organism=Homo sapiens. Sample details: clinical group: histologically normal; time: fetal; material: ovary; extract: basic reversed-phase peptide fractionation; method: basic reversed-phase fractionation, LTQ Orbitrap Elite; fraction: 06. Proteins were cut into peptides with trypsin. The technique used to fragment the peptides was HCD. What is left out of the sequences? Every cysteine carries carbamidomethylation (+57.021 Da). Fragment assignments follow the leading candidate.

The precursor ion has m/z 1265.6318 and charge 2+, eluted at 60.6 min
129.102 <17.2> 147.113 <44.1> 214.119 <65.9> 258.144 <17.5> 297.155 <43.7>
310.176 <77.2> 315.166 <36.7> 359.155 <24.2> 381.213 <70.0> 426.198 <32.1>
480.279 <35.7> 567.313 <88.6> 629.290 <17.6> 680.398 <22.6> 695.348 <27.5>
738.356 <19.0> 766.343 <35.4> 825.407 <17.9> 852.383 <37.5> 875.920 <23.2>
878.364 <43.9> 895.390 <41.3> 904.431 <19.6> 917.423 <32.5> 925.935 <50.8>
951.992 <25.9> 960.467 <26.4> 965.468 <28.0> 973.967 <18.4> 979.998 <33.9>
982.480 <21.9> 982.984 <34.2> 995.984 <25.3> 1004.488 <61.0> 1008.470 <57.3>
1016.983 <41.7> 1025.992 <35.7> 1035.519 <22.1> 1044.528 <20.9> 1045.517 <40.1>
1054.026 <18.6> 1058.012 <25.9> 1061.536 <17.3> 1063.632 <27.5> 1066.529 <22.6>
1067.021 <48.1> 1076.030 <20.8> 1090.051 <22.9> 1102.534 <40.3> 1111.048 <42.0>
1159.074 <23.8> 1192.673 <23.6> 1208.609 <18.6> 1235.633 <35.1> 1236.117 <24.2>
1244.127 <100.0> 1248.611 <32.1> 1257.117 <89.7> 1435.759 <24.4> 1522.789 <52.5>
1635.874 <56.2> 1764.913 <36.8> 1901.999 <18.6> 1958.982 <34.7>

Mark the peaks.
147.113 is y1, 310.176 is y2, 381.213 is y3, 480.279 is y4, 567.313 is y5, 680.398 is y6, 1063.632 is y9, 1192.673 is y10, 1435.759 is y12, 1522.789 is y13, 1635.874 is y14, 1764.913 is y15, 1958.982 is y17, 979.998 is y17++, 1159.074 is y20++, 1208.609 is y21++, 214.119 is b2, 315.166 is b3, 629.290 is b6, 766.343 is b7, 895.390 is b8, 1008.470 is b9, 925.935 is b16++, 982.480 is b17++, 1025.992 is b18++, 1111.048 is b20++, 129.102 is y1-H2O, 1035.519 is y18-NH3++, 297.155 is b3-H2O, 426.198 is b4-H2O, 878.364 is b8-NH3, 917.423 is b16-NH3++, 973.967 is b17-NH3++, 1016.983 is b18-H2O++, 1066.529 is b19-H2O++, 1067.021 is b19-NH3++, 1102.534 is b20-NH3++, 738.356 is a7, 1257.117 is parent-NH3++, 258.144 is int. SVA, 359.155 is int. TEQ, 982.984 is b17++ iso1

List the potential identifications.
[Carbamyl]-AVTEQGHELSNEERNLLSVAYK - secure

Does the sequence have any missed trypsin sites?
1 missed: after R14.